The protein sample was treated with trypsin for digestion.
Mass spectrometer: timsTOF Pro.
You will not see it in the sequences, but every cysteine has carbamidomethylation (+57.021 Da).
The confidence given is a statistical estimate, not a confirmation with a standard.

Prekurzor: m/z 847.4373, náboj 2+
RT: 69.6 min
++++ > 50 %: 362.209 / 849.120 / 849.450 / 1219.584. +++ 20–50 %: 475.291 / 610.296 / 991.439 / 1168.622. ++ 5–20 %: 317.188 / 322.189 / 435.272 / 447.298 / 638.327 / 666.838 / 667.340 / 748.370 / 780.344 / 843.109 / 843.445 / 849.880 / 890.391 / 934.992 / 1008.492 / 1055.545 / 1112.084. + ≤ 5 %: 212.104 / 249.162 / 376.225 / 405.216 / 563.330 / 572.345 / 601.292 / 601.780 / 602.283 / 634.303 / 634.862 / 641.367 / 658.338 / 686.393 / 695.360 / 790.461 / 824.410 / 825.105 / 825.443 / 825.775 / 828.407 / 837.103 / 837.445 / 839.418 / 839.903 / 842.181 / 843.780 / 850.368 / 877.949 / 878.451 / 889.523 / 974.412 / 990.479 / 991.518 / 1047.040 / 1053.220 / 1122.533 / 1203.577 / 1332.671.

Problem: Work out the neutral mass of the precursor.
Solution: 1692.860 Da. Working: subtract the proton mass 1.00728 from the m/z, then multiply by 2.

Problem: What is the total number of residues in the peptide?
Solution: It contains 15 residues.

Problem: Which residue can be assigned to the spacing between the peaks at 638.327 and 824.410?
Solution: Between the peaks lies a gap of 186.083, matching tryptophan (W), for which the residue mass is 186.079.

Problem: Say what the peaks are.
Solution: 362.209 [b3+]; 376.225 [int. VYL]; 447.298 [a4+]; 475.291 [b4+]; 572.345 [b5+]; 601.292 [y11-H2O++]; 601.780 [y11-NH3++]; 602.283 [y11-NH3++ iso1]; 610.296 [y11++]; 638.327 [y6+]; 666.838 [y12++]; 667.340 [y12++ iso1]; 686.393 [b6+]; 748.370 [y13++]; 824.410 [y7+]; 990.479 [y9-H2O+]; 1008.492 [y9+]; 1122.533 [y10+]; 1219.584 [y11+]; 1332.671 [y12+]

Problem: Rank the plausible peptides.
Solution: VVYLPNPSWGNHTPI (almost certain, 99%)

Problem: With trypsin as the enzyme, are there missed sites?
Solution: There are none.

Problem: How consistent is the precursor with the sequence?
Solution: The calculated m/z equals 847.4385; accordingly, the error equals -1.4 ppm.

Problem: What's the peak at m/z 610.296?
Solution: The ion observed at m/z 610.296 is y11++. It represents the last 11 residues (PNPSWGNHTPI), charge 2+.